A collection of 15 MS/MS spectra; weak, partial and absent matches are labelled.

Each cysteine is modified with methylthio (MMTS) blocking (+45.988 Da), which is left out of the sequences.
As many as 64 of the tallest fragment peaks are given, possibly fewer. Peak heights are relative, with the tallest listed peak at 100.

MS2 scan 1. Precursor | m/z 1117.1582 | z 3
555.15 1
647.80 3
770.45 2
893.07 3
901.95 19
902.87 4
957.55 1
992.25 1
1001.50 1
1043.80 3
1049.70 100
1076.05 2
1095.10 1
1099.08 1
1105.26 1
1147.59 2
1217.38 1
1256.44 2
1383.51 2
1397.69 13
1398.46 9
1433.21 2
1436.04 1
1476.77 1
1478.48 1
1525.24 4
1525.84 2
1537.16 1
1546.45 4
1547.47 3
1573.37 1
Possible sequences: {"SDPPSAPADFSQFAQPPAGADGGSSGGGGGSKDDEK with an M+1 precursor": "very likely, 90%"}
Molecular formula: C139H206N40O57
Theoretical neutral mass: 3347.4451 Da
Neutral mass: 3348.453 Da (M+1 peak)
Peak labels:
| m/z | ion |
|---|---|
| 647.80 | y15^2+ |
| 901.95 | y21^2+ |
| 1049.70 | y34^3+ |
| 1256.44 | y27^2+ |
| 1397.69 | y30^2+ |
| 1433.21 | y31^2+ |
| 1525.24 | y33^2+ |
| 1546.45 | b15 |
| 1547.47 | b15 iso1 |

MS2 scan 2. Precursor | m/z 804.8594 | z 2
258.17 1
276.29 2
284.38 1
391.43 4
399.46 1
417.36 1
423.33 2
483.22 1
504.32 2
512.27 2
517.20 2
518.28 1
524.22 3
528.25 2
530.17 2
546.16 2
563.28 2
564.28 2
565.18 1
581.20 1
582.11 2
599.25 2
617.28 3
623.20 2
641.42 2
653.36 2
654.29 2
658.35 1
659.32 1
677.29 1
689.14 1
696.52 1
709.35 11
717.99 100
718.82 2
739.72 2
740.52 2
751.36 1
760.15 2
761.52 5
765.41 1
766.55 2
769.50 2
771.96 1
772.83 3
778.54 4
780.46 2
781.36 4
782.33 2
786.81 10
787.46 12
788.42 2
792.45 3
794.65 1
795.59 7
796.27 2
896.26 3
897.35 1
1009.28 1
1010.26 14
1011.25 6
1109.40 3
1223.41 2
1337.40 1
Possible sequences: {"SSPNNVNDQQ(deam)TFEK": "very likely, 85%", "SSPNNVNDQ(deam)QTFEK": "long shot, 10%"}
The site of the modification is ambiguous.
Molecular formula: C66H101N19O28
Theoretical neutral mass: 1607.7063 Da
Neutral mass: 1607.704 Da
Peak labels (first sequence):
| m/z | ion |
|---|---|
| 423.33 | y3 |
| 524.22 | y4 |
| 582.11 | b6-17 |
| 599.25 | b6 |
| 717.99 | y12^2+ |
| 761.52 | y13^2+ |
| 781.36 | y6 |
| 782.33 | y6 iso1 |
| 896.26 | y7 |
| 897.35 | y7 iso1 |
| 1010.26 | y8 |
| 1011.25 | y8 iso1 |
| 1109.40 | y9 |
| 1223.41 | y10 |

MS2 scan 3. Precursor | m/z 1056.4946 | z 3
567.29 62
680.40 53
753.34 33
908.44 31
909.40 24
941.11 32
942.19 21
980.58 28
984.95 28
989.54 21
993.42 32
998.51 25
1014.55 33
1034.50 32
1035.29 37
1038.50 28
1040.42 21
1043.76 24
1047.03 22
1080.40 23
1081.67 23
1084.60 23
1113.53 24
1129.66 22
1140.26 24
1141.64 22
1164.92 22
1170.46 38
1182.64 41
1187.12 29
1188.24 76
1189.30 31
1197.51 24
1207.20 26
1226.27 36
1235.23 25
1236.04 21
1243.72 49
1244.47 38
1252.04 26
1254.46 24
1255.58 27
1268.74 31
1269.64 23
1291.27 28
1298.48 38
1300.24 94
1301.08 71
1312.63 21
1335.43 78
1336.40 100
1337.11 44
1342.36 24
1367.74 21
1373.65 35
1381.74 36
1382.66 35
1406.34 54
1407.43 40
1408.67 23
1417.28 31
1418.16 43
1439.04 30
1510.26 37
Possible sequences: {"KPVIAAVNGYALGGGCELAM(ox)MCDIIYAGEK with an M+2 precursor": "very likely, 85%"}
Molecular formula: C136H221N33O41S6
Theoretical neutral mass: 3164.4547 Da
Neutral mass: 3166.462 Da (M+2 peak)
Peak labels:
| m/z | ion |
|---|---|
| 567.29 | y5 |
| 680.40 | y6 |
| 908.44 | y8 |
| 980.58 | b20-18^2+ |
| 984.95 | y18^2+ |
| 989.54 | b20^2+ |
| 1040.42 | y9-17 |
| 1084.60 | b11 |
| 1129.66 | b22^2+ |
| 1187.12 | y22^2+ or b23^2+ |
| 1188.24 | y10 |
| 1189.30 | y10 iso1 |
| 1197.51 | b12 |
| 1244.47 | y23^2+ |
| 1254.46 | b13 |
| 1291.27 | b25-18^2+ |
| 1300.24 | b25^2+ |
| 1335.43 | y11 |
| 1381.74 | b26^2+ |
| 1406.34 | y12 |
| 1407.43 | y12 iso1 |
| 1417.28 | b27^2+ |
| 1510.26 | b29^2+ |

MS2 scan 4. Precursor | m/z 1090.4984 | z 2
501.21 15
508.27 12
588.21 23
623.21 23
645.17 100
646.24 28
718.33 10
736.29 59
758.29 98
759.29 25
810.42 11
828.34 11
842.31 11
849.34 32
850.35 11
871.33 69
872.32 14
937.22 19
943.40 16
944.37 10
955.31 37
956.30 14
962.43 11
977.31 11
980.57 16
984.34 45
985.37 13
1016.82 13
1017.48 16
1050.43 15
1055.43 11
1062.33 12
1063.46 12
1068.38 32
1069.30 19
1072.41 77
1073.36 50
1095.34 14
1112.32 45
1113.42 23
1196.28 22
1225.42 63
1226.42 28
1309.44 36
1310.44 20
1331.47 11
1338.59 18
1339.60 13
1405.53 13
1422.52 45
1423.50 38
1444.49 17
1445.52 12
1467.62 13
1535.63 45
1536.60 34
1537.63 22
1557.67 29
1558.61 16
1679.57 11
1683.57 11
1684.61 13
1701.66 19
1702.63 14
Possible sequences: {"GYFETDEIIQLLLGSSEDE + a sodium ion in place of a proton (+21.982 Da) (site open)": "very likely, 90%"}
Neutral mass: 2178.982 Da
Peak labels:
| m/z | ion |
|---|---|
| 501.21 | y4 |
| 588.21 | y5 |
| 645.17 | y6 |
| 646.24 | y6 iso1 |
| 758.29 | y7 |
| 759.29 | y7 iso1 |
| 842.31 | b7 |
| 871.33 | y8 |
| 872.32 | y8 iso1 |
| 937.22 | b8-18 |
| 955.31 | b8 |
| 956.30 | b8 iso1 |
| 984.34 | y9 |
| 985.37 | y9 iso1 |
| 1050.43 | b9-18 |
| 1068.38 | b9 |
| 1069.30 | b9 iso1 |
| 1095.34 | y10-17 |
| 1112.32 | y10 |
| 1113.42 | y10 iso1 |
| 1196.28 | b10 |
| 1225.42 | y11 |
| 1226.42 | y11 iso1 |
| 1309.44 | b11 |
| 1310.44 | b11 iso1 |
| 1338.59 | y12 |
| 1339.60 | y12 iso1 |
| 1405.53 | b12-17 |
| 1422.52 | b12 |
| 1423.50 | b12 iso1 |
| 1467.62 | y13 |
| 1535.63 | b13 |
| 1536.60 | b13 iso1 |
| 1679.57 | b15 |
| 1683.57 | y15 |
| 1684.61 | y15 iso1 |

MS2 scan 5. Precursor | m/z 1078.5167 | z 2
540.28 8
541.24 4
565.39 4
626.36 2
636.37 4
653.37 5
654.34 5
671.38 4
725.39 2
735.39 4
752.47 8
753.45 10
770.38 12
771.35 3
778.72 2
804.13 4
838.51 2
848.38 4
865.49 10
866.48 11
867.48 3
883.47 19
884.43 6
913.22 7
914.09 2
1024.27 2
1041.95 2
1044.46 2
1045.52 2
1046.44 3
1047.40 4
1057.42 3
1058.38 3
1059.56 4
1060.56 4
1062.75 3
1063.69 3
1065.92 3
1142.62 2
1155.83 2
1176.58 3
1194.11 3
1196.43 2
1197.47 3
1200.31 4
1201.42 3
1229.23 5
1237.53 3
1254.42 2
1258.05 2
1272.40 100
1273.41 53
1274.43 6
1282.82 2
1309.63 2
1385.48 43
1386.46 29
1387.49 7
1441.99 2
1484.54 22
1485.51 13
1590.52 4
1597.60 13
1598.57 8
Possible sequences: {"EGGSNIIVLPECFNAPYGTK with an M+1 precursor": "very likely, 90%"}
Molecular formula: C95H147N23O30S2
Theoretical neutral mass: 2154.0126 Da
Neutral mass: 2155.019 Da (M+1 peak)
Peak labels:
| m/z | ion |
|---|---|
| 636.37 | y6 |
| 671.38 | b7 |
| 752.47 | b8-18 |
| 753.45 | b8-17 |
| 770.38 | b8 |
| 771.35 | b8 iso1 |
| 865.49 | b9-18 |
| 866.48 | b9-17 |
| 867.48 | b9-17 iso1 |
| 883.47 | b9 |
| 884.43 | b9 iso1 |
| 1046.44 | y9 |
| 1254.42 | y11-18 |
| 1272.40 | y11 |
| 1273.41 | y11 iso1 |
| 1385.48 | y12 |
| 1386.46 | y12 iso1 |
| 1484.54 | y13 |
| 1485.51 | y13 iso1 |
| 1590.52 | b15 |
| 1597.60 | y14 |
| 1598.57 | y14 iso1 |

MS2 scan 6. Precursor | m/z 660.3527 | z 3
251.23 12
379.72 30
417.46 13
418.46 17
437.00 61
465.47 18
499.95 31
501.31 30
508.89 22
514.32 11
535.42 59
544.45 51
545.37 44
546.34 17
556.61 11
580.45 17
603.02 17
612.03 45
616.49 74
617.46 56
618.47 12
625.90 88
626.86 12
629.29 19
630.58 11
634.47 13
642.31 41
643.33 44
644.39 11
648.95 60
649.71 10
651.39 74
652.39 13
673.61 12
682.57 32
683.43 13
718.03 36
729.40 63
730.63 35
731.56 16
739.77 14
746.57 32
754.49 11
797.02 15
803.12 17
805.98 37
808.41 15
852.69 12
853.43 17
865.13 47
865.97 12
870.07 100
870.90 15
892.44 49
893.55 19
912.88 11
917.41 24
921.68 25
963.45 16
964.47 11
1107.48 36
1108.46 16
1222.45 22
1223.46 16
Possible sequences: {"HLLHQQN(deam)GSAYIAGIVEK": "likely, 75%", "HLLHQQ(deam)NGSAYIAGIVEK": "long shot, 15%", "HLLHQ(deam)QNGSAYIAGIVEK": "long shot, 5%"}
The site of the modification is ambiguous.
Neutral mass: 1978.036 Da
Peak labels (first sequence):
| m/z | ion |
|---|---|
| 251.23 | b2 or b4^2+ |
| 437.00 | b7^2+ |
| 465.47 | b8^2+ |
| 501.31 | b4 |
| 508.89 | b9^2+ |
| 544.45 | b10^2+ |
| 603.02 | y12-18^2+ |
| 612.03 | y12^2+ |
| 616.49 | y6 |
| 625.90 | b11^2+ |
| 629.29 | b5 |
| 682.57 | b12^2+ |
| 718.03 | b13^2+ |
| 729.40 | y7 |
| 739.77 | y14^2+ |
| 746.57 | b14^2+ |
| 803.12 | b15^2+ |
| 808.41 | y15^2+ |
| 852.69 | b16^2+ |
| 865.13 | y16^2+ |
| 892.44 | y8 |
| 893.55 | y8 iso1 |
| 917.41 | b17^2+ |
| 921.68 | y17^2+ |
| 963.45 | y9 |
| 964.47 | y9 iso1 |
| 1107.48 | y11 |
| 1108.46 | y11 iso1 |
| 1222.45 | y12 |
| 1223.46 | y12 iso1 |

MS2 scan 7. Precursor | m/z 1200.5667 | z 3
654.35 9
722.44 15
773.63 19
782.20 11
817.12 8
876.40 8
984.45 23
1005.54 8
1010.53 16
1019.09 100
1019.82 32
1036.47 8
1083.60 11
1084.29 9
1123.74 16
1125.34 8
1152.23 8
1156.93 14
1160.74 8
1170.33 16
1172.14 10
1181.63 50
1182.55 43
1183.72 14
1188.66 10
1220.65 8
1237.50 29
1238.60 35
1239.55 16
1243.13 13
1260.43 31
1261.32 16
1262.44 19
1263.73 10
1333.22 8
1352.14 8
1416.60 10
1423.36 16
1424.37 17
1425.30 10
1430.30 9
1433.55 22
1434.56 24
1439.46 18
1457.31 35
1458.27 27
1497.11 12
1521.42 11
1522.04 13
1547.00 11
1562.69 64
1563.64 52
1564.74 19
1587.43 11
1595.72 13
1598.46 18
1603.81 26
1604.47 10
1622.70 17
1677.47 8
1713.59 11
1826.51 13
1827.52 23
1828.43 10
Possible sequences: {"NIQAMKPLLNNPVEPINDSSYFECLDTIMDK with an M+1 precursor": "toss-up, 55%", "N(deam)IQAMKPLLNNPVEPINDSSYFECLDTIMDK": "long shot, 10%", "NIQAMKPLLNN(deam)PVEPINDSSYFECLDTIMDK": "long shot, 5%", "NIQ(deam)AMKPLLNNPVEPINDSSYFECLDTIMDK": "long shot, 5%"}
Neutral mass: 3598.678 Da (M+1 peak)
Peak labels (first sequence):
| m/z | ion |
|---|---|
| 722.44 | y6 |
| 817.12 | y7-18 |
| 984.45 | y8 |
| 1019.09 | y17^2+ |
| 1083.60 | y18^2+ |
| 1170.33 | b21^2+ |
| 1181.63 | y20^2+ |
| 1237.50 | b11 |
| 1238.60 | y21^2+ |
| 1260.43 | y10 |
| 1261.32 | y10 iso1 |
| 1352.14 | y23^2+ |
| 1416.60 | b13-17 |
| 1423.36 | y11 |
| 1424.37 | y11 iso1 |
| 1433.55 | b13 |
| 1434.56 | b13 iso1 |
| 1439.46 | b25^2+ |
| 1457.31 | y25^2+ |
| 1497.11 | b26^2+ |
| 1521.42 | y26^2+ |
| 1547.00 | b27^2+ |
| 1562.69 | b14 |
| 1563.64 | b14 iso1 |
| 1603.81 | b28^2+ |
| 1622.70 | y28^2+ |
| 1826.51 | y15 |

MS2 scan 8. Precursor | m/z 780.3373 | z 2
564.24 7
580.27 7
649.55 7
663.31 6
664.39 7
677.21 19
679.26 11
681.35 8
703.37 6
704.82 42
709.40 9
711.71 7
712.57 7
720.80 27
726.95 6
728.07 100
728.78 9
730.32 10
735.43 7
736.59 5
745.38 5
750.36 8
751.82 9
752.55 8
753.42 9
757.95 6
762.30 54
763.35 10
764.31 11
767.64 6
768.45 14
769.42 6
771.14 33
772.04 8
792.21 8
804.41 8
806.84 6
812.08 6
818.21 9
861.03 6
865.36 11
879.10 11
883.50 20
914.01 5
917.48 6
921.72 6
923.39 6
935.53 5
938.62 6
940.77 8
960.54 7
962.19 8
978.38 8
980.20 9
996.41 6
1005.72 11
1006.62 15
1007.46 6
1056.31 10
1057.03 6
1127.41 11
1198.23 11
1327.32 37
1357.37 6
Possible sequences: {"AICDDLDSTFAELT": "near certain, 99%"}
Molecular formula: C65H102N14O26S2
Theoretical neutral mass: 1558.6531 Da
Neutral mass: 1558.660 Da
Peak labels:
| m/z | ion |
|---|---|
| 564.24 | b5 |
| 580.27 | y5 |
| 663.31 | y6-18 |
| 677.21 | b6 |
| 681.35 | y6 |
| 750.36 | y7-18 |
| 768.45 | y7 |
| 769.42 | y7 iso1 |
| 771.14 | parent-18^2+ |
| 792.21 | b7 |
| 865.36 | y8-18 |
| 879.10 | b8 |
| 883.50 | y8 |
| 962.19 | b9-18 |
| 978.38 | y9-18 |
| 980.20 | b9 |
| 996.41 | y9 |
| 1127.41 | b10 |
| 1198.23 | b11 |
| 1327.32 | b12 |
| 1357.37 | y12-18 |

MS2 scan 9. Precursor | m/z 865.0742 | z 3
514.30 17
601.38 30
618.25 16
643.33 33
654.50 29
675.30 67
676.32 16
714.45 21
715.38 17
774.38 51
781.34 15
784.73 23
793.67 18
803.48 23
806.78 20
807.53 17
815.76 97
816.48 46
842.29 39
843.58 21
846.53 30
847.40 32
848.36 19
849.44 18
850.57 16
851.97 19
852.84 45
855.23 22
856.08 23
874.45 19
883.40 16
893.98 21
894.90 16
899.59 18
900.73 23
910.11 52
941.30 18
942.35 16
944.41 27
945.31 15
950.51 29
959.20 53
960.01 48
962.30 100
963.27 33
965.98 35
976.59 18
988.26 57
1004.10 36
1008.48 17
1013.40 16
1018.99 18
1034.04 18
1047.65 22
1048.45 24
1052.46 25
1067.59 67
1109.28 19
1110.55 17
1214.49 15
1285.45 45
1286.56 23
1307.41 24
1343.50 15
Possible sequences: {"ER(cit)EDGDLFPFTPTVDVVGEANER": "long shot, 25%", "EREDGDLFPFTPTVDVVGEANER with an M+1 precursor": "long shot, 10%"}
The extra dalton could be deamidation or an isotope peak.
Neutral mass: 2592.201 Da
Peak labels (first sequence):
| m/z | ion |
|---|---|
| 618.25 | y5 |
| 643.33 | y12^2+ |
| 675.30 | y6 |
| 676.32 | y6 iso1 |
| 774.38 | y7 |
| 803.48 | b14^2+ |
| 815.76 | y15^2+ |
| 851.97 | b15-18^2+ |
| 910.11 | b16^2+ |
| 988.26 | y9 or b18^2+ |
| 1285.45 | y12 |
| 1286.56 | y12 iso1 |

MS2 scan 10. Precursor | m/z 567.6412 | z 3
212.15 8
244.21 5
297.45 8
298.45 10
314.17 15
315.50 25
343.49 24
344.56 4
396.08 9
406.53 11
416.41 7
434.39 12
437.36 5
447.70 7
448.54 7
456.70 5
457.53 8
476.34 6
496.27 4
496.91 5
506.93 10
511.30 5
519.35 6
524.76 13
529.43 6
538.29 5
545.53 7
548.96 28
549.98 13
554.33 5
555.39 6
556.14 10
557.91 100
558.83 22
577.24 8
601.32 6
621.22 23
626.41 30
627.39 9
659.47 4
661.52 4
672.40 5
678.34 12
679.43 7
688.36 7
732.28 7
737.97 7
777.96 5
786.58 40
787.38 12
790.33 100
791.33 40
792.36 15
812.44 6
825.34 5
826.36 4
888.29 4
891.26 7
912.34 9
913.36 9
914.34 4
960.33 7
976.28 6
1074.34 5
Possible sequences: {"KPMTDDVTGEPLIKR with an M+1 precursor": "near certain, 99%"}
Molecular formula: C73H126N20O24S
Theoretical neutral mass: 1698.8975 Da
Neutral mass: 1699.902 Da (M+1 peak)
Peak labels:
| m/z | ion |
|---|---|
| 406.53 | y7^2+ |
| 416.41 | y3 |
| 457.53 | y8^2+ |
| 506.93 | y9^2+ |
| 524.76 | y14^3+ |
| 529.43 | y4 |
| 556.14 | b5-17 or y10-17^2+ |
| 577.24 | b11-18^2+ |
| 626.41 | y5 |
| 627.39 | y5 iso1 |
| 672.40 | y12^2+ |
| 688.36 | b6 |
| 737.97 | y13^2+ |
| 786.58 | y14^2+ |
| 812.44 | y7 |
| 888.29 | b8 |
| 1074.34 | b10 |

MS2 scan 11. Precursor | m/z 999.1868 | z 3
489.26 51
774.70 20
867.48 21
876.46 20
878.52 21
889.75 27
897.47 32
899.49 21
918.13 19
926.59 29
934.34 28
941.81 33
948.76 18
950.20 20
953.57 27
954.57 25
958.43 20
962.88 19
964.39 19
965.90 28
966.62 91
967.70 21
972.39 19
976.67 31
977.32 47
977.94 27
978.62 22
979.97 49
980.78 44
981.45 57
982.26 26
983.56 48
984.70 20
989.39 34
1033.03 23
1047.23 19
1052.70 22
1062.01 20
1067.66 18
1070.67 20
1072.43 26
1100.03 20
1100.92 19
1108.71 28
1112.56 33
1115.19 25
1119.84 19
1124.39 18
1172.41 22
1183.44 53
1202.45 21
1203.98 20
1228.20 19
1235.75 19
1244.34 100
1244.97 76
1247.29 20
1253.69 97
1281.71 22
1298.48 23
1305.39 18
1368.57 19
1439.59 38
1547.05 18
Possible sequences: {"ILWELTEGQLGQAPAAVTDTPQSVPGTSK with an M+1 precursor": "toss-up, 60%"}
Neutral mass: 2994.539 Da (M+1 peak)
Peak labels:
| m/z | ion |
|---|---|
| 489.26 | y5 |
| 889.75 | b17^2+ |
| 962.88 | y20^2+ |
| 1119.84 | y23^2+ |
| 1183.44 | b10 |
| 1203.98 | b23^2+ |
| 1253.69 | b24^2+ |
| 1298.48 | y13-18 |
| 1368.57 | b12 |
| 1439.59 | b13 |

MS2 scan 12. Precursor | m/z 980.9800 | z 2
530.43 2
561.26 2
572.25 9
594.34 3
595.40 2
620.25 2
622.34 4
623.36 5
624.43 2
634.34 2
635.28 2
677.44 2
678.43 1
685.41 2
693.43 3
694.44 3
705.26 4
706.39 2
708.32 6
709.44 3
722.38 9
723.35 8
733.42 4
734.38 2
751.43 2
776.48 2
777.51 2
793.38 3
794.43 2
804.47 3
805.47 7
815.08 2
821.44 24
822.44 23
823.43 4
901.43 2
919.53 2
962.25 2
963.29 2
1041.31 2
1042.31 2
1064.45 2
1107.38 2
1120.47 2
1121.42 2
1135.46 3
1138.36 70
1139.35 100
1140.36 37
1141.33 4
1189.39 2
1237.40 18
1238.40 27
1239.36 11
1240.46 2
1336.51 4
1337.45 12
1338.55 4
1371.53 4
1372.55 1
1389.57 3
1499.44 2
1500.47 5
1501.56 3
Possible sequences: {"FIAQ(deam)YVVPSTQEEYER with an M+1 precursor": "very likely, 85%"}
Molecular formula: C89H130N20O30
Theoretical neutral mass: 1958.9262 Da
Neutral mass: 1959.945 Da (M+1 peak)
Peak labels:
| m/z | ion |
|---|---|
| 705.26 | b6-18 |
| 708.32 | y5-17 |
| 709.44 | y5-17 iso1 |
| 804.47 | b7-18 |
| 805.47 | b7-17 |
| 1041.31 | y8 |
| 1121.42 | y9-17 |
| 1138.36 | y9 |
| 1237.40 | y10 |
| 1499.44 | y12 |

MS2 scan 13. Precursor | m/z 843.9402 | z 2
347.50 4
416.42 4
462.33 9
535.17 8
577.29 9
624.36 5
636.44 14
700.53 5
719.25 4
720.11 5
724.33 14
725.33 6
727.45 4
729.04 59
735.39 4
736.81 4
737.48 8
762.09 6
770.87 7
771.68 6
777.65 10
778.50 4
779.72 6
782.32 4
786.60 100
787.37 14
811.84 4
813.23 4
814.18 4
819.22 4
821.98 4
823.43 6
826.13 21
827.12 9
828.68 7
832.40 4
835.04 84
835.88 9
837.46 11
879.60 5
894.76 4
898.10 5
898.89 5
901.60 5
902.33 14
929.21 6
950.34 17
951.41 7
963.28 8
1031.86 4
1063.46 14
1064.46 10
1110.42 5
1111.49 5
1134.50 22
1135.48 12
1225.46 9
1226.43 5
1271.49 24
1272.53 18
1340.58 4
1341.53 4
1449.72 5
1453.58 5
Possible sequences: {"DN(deam)GKHALIIFDDLSK": "near certain, 98%"}
Molecular formula: C75H119N19O25
Theoretical neutral mass: 1685.8625 Da
Neutral mass: 1685.866 Da
Peak labels:
| m/z | ion |
|---|---|
| 462.33 | y4 |
| 535.17 | b5-18 |
| 577.29 | y5 |
| 636.44 | y11^2+ |
| 719.25 | b7-18 |
| 724.33 | y6 |
| 725.33 | y6 iso1 |
| 729.04 | y13^2+ |
| 737.48 | b7 |
| 786.60 | y14^2+ |
| 819.22 | y7-18 |
| 832.40 | b8-18 |
| 835.04 | parent-18^2+ |
| 837.46 | y7 |
| 950.34 | y8 |
| 951.41 | y8 iso1 |
| 963.28 | b9 |
| 1063.46 | y9 |
| 1064.46 | y9 iso1 |
| 1110.42 | b10 |
| 1134.50 | y10 |
| 1135.48 | y10 iso1 |
| 1225.46 | b11 |
| 1226.43 | b11 iso1 |
| 1271.49 | y11 |
| 1272.53 | y11 iso1 |
| 1340.58 | b12 |
| 1341.53 | b12 iso1 |
| 1453.58 | b13 |

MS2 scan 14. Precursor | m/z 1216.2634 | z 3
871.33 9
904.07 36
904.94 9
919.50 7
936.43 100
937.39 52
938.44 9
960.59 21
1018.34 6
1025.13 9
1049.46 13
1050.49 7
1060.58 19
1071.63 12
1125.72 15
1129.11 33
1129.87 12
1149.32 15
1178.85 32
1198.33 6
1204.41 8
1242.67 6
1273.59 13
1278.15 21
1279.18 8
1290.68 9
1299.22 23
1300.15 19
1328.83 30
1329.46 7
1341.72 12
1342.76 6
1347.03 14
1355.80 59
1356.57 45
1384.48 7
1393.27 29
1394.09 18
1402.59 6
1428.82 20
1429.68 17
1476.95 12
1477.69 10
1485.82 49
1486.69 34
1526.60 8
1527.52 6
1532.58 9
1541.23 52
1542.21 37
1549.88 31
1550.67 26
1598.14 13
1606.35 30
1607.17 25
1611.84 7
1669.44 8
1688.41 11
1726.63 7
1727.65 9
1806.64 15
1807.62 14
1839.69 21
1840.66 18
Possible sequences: {"LSAYIQNAETAQVHAELPSGYESHIPSSQLNYK with an M+1 precursor": "very likely, 90%"}
Molecular formula: C161H245N43O54
Theoretical neutral mass: 3644.7747 Da
Neutral mass: 3645.768 Da (M+1 peak)
Peak labels:
| m/z | ion |
|---|---|
| 904.07 | y16^2+ |
| 919.50 | y8-17 |
| 936.43 | y8 |
| 937.39 | y8 iso1 |
| 1025.13 | y18^2+ |
| 1049.46 | y9 |
| 1050.49 | y9 iso1 |
| 1060.58 | y19^2+ |
| 1125.72 | y30^3+ |
| 1129.11 | y20^2+ |
| 1149.32 | y31^3+ |
| 1178.85 | y21^2+ |
| 1242.67 | y22^2+ |
| 1273.59 | y11 |
| 1278.15 | y23^2+ |
| 1290.68 | b12 |
| 1299.22 | b24^2+ |
| 1328.83 | y24^2+ |
| 1355.80 | b25^2+ |
| 1393.27 | y25^2+ |
| 1402.59 | y12 |
| 1428.82 | y26^2+ |
| 1476.95 | y27-18^2+ |
| 1485.82 | y27^2+ |
| 1526.60 | b14 |
| 1527.52 | b14 iso1 |
| 1549.88 | y28^2+ |
| 1606.35 | y29^2+ |
| 1611.84 | b30^2+ |
| 1726.63 | b16 |
| 1727.65 | b16 iso1 |

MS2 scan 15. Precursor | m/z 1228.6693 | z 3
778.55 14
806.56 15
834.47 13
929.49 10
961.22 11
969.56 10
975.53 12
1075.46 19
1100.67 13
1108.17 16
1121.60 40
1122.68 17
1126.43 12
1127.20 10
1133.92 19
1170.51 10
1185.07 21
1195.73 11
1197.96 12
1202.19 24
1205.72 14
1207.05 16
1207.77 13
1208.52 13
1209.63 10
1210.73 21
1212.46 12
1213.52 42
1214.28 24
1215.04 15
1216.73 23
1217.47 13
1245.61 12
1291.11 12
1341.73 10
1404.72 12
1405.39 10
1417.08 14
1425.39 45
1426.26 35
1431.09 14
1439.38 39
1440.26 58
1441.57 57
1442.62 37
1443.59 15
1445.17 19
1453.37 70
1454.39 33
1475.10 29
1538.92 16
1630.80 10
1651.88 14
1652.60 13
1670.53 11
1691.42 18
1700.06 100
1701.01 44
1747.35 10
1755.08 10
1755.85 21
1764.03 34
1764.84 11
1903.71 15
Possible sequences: {"RQPPQQVPQGLQGYNAPLLRPVAVTPVPQQYSR with an M+1 precursor": "very likely, 90%"}
Molecular formula: C165H264N50O46
Theoretical neutral mass: 3681.9856 Da
Neutral mass: 3682.986 Da (M+1 peak)
Peak labels:
| m/z | ion |
|---|---|
| 834.47 | b7 |
| 961.22 | y17^2+ |
| 1075.46 | y9 |
| 1121.60 | b20^2+ |
| 1210.73 | b22-18^2+ |
| 1212.46 | b11-17 |
| 1245.61 | y11 |
| 1425.39 | y26^2+ |
| 1441.57 | y13 |
| 1442.62 | y13 iso1 |
| 1453.37 | b27^2+ |
| 1475.10 | y27^2+ |
| 1538.92 | y28^2+ |
| 1700.06 | y31^2+ |
| 1755.08 | b32^2+ or y32-18^2+ |
| 1764.03 | y32^2+ |

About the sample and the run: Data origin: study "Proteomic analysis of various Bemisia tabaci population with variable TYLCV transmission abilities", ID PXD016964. Material from Bemisia tabaci was analysed. The sample: material: whole adult insects; medium: cotton seedlings. The proteins were cleaved with trypsin. Which instrument? LTQ Orbitrap Velos. Fragment m/z values are accurate only to about 0.5.